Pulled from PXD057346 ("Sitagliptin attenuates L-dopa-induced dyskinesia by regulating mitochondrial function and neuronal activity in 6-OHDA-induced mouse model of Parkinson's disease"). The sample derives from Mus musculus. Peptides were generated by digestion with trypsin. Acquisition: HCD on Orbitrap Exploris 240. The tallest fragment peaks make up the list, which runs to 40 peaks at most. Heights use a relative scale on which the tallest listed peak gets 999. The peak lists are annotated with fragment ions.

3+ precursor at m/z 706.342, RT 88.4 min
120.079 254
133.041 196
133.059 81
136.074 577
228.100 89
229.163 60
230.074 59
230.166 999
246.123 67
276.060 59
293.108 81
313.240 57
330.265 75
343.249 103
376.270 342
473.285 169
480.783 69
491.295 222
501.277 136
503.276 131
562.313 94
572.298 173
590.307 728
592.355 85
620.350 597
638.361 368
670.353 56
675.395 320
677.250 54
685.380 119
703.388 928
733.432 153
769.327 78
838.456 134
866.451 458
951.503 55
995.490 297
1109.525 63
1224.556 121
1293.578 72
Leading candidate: no peptide assigned
Neutral mass: 2116.004 Da